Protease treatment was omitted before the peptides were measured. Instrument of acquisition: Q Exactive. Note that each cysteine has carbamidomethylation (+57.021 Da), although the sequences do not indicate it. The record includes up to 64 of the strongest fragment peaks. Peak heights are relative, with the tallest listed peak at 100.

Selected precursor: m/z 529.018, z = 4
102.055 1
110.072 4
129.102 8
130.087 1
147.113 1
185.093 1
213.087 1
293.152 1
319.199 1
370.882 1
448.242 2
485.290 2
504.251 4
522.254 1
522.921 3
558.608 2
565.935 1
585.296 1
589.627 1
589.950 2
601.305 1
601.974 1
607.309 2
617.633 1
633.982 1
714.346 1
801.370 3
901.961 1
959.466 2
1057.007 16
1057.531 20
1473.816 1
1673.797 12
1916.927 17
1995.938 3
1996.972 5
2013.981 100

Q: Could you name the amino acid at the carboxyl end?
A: Lysine, written K.

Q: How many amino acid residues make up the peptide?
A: Number of residues: 18.

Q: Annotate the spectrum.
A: [(2013.981, "y17+"), (1916.927, "y16+"), (1673.797, "y14+"), (129.102, "y1-H2O+"), (1996.972, "y17-NH3+"), (504.251, "y17++++"), (110.072, "H immonium"), (1995.938, "y17-H2O+"), (801.370, "y7+"), (607.309, "b10++"), (558.608, "y14+++"), (448.242, "y4+"), (185.093, "int. PD-CO"), (130.087, "y1-NH3+"), (147.113, "y1+"), (319.199, "y3+"), (293.152, "y5++"), (601.305, "y15+++"), (213.087, "int. PD"), (585.296, "y5+"), (714.346, "y6+"), (102.055, "E immonium")]

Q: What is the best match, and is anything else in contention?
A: VPDKTVRWCAVSEHEATK (very high, 99%)